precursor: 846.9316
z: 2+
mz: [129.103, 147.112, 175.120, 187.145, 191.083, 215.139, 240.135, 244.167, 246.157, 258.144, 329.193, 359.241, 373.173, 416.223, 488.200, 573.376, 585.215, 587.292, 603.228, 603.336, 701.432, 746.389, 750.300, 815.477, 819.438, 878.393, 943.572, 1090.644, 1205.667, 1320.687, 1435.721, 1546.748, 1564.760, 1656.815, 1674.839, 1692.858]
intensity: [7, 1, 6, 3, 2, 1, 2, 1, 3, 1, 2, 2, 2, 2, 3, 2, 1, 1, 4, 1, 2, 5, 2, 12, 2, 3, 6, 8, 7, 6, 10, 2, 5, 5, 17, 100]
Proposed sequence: KEDDDFKNQTLIAR
ID confidence: 99%
Share of listed intensity explained: 80%
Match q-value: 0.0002
Organism: Streptomyces rimosus
Neutral mass: 1691.849 Da
Residues the ladder does not order: T10-L11
Interpreted peaks:
175.12: y1
240.14: b2-H2O
246.16: y2
258.14: b2
359.24: y3
373.17: b3
488.20: b4
573.38: y5
585.22: b5-H2O
603.23: b5
603.34: y10²⁺
701.43: y6
750.30: b6
815.48: y7
878.39: b7
943.57: y8
1090.64: y9
1205.67: y10
1320.69: y11
1435.72: y12
1546.75: y13-H2O
1564.76: y13
1692.86: prec

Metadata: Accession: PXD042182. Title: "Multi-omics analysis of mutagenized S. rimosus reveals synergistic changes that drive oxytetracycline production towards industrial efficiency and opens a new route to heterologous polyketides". Species of origin: Streptomyces rimosus subsp. rimosus. Sample conditions: material: cells. The peptides come from proteins digested with trypsin. Instrument for these spectra: Q Exactive HF. Where isotope peaks gave a fragment's charge, it was converted to its singly charged m/z.